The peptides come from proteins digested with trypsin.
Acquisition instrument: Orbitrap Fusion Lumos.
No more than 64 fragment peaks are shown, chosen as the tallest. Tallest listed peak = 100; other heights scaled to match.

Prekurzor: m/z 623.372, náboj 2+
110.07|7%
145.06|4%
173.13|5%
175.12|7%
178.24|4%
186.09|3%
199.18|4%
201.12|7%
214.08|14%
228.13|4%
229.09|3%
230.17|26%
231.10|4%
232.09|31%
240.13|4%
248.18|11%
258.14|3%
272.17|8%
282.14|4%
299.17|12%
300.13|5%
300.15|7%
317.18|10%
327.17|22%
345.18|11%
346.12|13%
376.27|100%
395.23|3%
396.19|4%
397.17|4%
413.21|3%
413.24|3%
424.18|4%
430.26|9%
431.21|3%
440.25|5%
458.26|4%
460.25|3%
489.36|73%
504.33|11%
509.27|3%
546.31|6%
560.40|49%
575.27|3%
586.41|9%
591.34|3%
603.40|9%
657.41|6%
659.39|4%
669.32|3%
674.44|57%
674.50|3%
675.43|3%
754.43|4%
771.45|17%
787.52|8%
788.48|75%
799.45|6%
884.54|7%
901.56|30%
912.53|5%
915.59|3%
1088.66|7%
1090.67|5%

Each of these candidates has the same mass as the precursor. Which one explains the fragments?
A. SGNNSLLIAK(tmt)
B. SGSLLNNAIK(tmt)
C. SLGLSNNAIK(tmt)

B. b and y ions matched: 3 for A, 10 for B and 8 for C.

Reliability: confident
Peaks accounted for:
* 145.06 = b2
* 173.13 = internal SL-CO
* 186.09 = internal NA
* 201.12 = internal SL
* 214.08 = b3-H2O
* 228.13 = internal LN
* 229.09 = internal NN
* 230.17 = cleaved tag
* 232.09 = b3
* 240.13 = internal GSL-H2O
* 258.14 = internal GSL
* 299.17 = internal NAI
* 300.13 = internal NNA
* 317.18 = a4
* 327.17 = b4-H2O
* 345.18 = b4
* 376.27 = y1
* 413.21 = internal LNNA
* 430.26 = a5
* 440.25 = b5-H2O
* 458.26 = b5
* 489.36 = y2
* 560.40 = y3
* 657.41 = y4-NH3
* 669.32 = b7-NH3
* 674.44 = y4
* 771.45 = y5-NH3
* 788.48 = y5
* 884.54 = y6-NH3
* 901.56 = y6